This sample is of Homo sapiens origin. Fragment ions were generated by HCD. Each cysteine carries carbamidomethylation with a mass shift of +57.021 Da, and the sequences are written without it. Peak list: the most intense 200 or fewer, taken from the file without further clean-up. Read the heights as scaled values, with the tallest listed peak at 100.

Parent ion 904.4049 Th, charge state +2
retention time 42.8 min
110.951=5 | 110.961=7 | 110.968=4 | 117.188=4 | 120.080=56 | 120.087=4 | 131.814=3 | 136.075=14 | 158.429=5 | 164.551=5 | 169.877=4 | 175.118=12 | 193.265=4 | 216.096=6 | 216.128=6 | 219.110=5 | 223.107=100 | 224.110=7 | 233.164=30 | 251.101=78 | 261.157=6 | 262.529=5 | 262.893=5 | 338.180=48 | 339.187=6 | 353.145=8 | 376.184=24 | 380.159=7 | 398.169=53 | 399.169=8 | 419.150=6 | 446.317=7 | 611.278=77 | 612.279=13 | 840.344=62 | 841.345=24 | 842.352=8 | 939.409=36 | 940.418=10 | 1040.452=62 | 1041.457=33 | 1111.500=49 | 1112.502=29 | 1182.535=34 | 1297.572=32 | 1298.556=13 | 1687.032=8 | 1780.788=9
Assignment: SYFIDAATVNDSGEYR (99%)
Elemental formula: C79H114N20O29
Theoretical neutral mass: 1806.8061 Da
Error: -6.0 ppm
Species: Homo sapiens
Observed mass: 1806.795 Da
Order taken from the database: S1-Y2, N10-D11, S12-E14
Matched peaks: 175.118 -> y1, 338.180 -> y2, 611.278 -> y5, 840.344 -> y7, 939.409 -> y8, 1040.452 -> y9, 1111.500 -> y10, 1182.535 -> y11, 1297.572 -> y12, 251.101 -> b2, 398.169 -> b3, 380.159 -> b3-H2O, 223.107 -> a2, 233.164 -> internal FI-CO, 261.157 -> internal FI, 376.184 -> internal FID, 120.080 -> Imm-F, 136.075 -> Imm-Y, 224.110 -> a2 isotope, 339.187 -> y2 isotope, 399.169 -> b3 isotope, 612.279 -> y5 isotope, 841.345 -> y7 isotope, 842.352 -> y7 2nd isotope, 940.418 -> y8 isotope, 1041.457 -> y9 isotope, 1112.502 -> y10 isotope